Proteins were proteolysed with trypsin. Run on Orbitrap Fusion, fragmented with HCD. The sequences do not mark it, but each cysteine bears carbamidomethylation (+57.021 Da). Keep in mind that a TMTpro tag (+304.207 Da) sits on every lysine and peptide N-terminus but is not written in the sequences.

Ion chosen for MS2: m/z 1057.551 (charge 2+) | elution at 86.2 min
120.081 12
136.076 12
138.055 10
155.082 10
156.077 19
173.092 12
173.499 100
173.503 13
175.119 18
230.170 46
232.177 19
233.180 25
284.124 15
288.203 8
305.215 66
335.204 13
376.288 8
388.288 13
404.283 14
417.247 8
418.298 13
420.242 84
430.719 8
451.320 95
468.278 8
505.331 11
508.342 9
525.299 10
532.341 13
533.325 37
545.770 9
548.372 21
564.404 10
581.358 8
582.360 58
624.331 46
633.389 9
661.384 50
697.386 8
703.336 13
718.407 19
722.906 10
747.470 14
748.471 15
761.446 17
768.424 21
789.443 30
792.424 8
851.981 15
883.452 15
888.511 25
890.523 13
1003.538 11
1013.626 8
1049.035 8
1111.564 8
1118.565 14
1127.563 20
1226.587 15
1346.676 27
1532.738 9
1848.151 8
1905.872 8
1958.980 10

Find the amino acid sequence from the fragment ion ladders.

The precursor's neutral mass is 2113.087 Da, given m/z 1057.551 and charge 2+.

The y ladder begins at 19.018 (water plus a proton) and is read from the C-terminus:
y1 451.320: +432.302 = K(+304.21)
y2 582.360: +131.040 = M
y3 697.386: +115.026 = D
y4 768.424: +71.038 = A
y5 883.452: +115.028 = D
y7 1111.564: +228.112 = maybe D + L/I, or E + V, or M + P; order not shown
y8 1226.587: +115.023 = D
From: last y ion; to: whole peptide (MH+); difference: 887.51 = unidentified residues

b ladder as read from the N-terminus, with a proton (1.007) as the base:
b1 420.242: +419.235 = D with the terminal +304.21
b2 533.325: +113.083 = L/I
b3 661.384: +128.059 = Q
b4 718.407: +57.023 = G
b5 789.443: +71.036 = A
b6 888.511: +99.068 = V
b7 1003.538: +115.027 = D
b8 1118.565: +115.027 = D
b10 1346.676: +228.111 = maybe D + L/I, or E + V, or M + P; order not shown
b? 1532.738: +186.062 = maybe W, or A + D, or E + G; order not shown
From the last b ion to the whole peptide (MH+ - H2O): 563.35 = maybe K(+304.21) + M; order not shown

The complement of y 883.452 lies 113.08 from b 1118.565: L/I

The peptide that matches is DLQGAVDDLDADMK, with a calculated mass of 2113.086 Da. The masses do not tell L from I, so that choice is not read from the ladders.

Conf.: very strong, 99%
Marked peaks:
y1	451.320
y2	582.360
y3	697.386
y4	768.424
y5	883.452
y7	1111.564
y8	1226.587
b1	420.242
b2	533.325
b3	661.384
b4	718.407
b5	789.443
b6	888.511
b7	1003.538
b8	1118.565
b10	1346.676
b12	1532.738
a2	505.331
a3	633.389
a5	761.446
prec-NH3++	1049.035
tag ion	305.215